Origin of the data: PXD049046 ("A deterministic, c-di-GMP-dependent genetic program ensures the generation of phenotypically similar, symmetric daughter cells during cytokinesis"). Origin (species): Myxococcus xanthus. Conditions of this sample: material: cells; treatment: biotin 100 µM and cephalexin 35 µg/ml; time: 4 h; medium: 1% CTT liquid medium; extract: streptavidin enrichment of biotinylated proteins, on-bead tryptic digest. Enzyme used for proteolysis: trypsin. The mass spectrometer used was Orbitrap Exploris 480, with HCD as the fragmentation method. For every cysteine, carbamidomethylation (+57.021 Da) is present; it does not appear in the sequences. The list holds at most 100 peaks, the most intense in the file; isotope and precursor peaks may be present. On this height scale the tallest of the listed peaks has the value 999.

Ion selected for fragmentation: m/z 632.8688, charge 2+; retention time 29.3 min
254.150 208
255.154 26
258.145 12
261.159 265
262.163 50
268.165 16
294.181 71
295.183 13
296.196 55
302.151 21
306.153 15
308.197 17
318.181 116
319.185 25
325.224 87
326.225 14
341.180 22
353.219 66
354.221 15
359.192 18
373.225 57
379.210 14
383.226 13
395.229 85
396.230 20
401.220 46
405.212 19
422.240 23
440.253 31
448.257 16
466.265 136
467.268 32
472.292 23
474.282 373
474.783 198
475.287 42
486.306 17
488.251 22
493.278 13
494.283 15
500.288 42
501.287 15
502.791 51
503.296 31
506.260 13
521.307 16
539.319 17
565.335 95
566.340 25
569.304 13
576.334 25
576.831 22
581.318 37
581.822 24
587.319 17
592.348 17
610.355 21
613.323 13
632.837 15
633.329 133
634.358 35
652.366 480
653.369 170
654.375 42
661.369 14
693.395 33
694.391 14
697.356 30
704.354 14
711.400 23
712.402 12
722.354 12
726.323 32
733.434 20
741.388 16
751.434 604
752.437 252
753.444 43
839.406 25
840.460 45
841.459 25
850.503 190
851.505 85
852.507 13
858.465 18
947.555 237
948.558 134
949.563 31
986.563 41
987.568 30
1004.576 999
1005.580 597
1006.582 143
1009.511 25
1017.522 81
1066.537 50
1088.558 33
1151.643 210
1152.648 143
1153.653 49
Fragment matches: 294.18 is y2 +FK | 395.23 is y3 +T | 466.27 is y4 +A | 565.34 is y5 +V | 652.37 is y6 +S | 751.43 is y7 +V | 850.50 is y8 +V | 947.56 is y9 +P | 474.28 is y9^2+ | 1004.58 is y10 +G | 502.79 is y10^2+ | 1151.64 is y11 +F | 261.16 is b2 +IF | 318.18 is b3 +G | 448.26 is y4-18 | 986.56 is y10-18 | 494.28 is y10-17^2+ | 254.15 is GPV internal | 258.15 is SVA internal | 296.20 is PVV internal | 302.15 is FGP internal | 353.22 is GPVV internal | 359.19 is SVAT internal | 383.23 is PVVS internal | 401.22 is FGPV internal | 255.15 is GPV internal isotope | 262.16 is b2 isotope | 295.18 is y2 isotope | 319.19 is b3 isotope | 354.22 is GPVV internal isotope | 396.23 is y3 isotope | 467.27 is y4 isotope | 474.78 is y9^2+ isotope | 475.29 is y9^2+ 2nd isotope | 503.30 is y10^2+ isotope | 566.34 is y5 isotope | 653.37 is y6 isotope | 654.38 is y6 2nd isotope | 752.44 is y7 isotope | 753.44 is y7 2nd isotope | 851.51 is y8 isotope | 852.51 is y8 2nd isotope | 948.56 is y9 isotope | 949.56 is y9 2nd isotope | 987.57 is y10-18 isotope | 1005.58 is y10 isotope | 1006.58 is y10 2nd isotope | 1152.65 is y11 isotope | 1153.65 is y11 2nd isotope
Hits: {"IFGPVVSVATFK": "99%"}
Modifications: none
Chemical formula: C62H97N13O15
Monoisotopic mass: 1263.7227 Da
Precursor mass error: +0.3 ppm
Share of listed intensity explained: 83%
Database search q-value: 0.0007
Observed mass: 1263.723 Da
Termini: one end was not made by the enzyme
Stretches of unproven order: F11-K12